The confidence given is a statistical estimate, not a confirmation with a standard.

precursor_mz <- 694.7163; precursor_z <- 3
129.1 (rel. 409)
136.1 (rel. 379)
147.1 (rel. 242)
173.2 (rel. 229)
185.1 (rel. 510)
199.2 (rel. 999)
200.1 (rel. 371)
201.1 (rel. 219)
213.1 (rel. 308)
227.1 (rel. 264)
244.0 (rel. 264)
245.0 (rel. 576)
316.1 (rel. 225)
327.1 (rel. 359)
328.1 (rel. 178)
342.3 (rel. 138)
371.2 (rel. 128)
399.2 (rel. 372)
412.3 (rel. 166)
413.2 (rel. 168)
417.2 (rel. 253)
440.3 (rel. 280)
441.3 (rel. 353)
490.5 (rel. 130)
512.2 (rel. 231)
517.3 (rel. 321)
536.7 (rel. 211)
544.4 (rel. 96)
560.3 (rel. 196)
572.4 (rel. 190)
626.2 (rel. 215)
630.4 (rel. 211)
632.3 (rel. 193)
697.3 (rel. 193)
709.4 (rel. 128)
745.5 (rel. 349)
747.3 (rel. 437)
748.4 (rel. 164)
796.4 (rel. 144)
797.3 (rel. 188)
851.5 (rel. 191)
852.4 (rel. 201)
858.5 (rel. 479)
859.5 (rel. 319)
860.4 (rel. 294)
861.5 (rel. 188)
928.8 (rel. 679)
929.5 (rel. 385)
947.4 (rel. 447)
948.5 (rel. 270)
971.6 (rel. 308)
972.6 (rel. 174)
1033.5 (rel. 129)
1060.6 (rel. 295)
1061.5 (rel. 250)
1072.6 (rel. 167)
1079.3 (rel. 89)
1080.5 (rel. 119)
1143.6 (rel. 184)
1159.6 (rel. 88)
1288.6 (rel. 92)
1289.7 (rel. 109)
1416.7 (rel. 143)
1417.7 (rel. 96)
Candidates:
- ILPDNIKEVLSLDDEIQK 99%
PTMs: none
Chemical formula: C92H156N22O32
Monoisotopic mass: 2081.1256 Da
Precursor mass error: +0.7 ppm
Intensity explained: 38%
Bonds covered: 11 of 17
Peak assignments: y1-H2O = 129.1; y1 = 147.1; a2 = 199.2; b2 = 227.1; y3-NH3 = 371.2; b9++ = 512.2; y4 = 517.3; y5 = 632.3; y12++ = 709.4; y6 = 747.3; y6 iso1 = 748.4; y7 = 860.4; y7 iso1 = 861.5; y16++ = 928.8; y8 = 947.4; y8 iso1 = 948.5; y9 = 1060.6; y9 iso1 = 1061.5; y10 = 1159.6; y11 = 1288.6; y12 = 1416.7; y12 iso1 = 1417.7

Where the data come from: The sample was obtained from Xenopus laevis. Sample conditions: material: egg extract; extract: biotinylated H3.3 N-terminal tail peptide pull-down, streptavidin beads. Digestion protease: trypsin. Instrument: Orbitrap Fusion, HCD. MS2 resolution: low (0.5 m/z tolerance).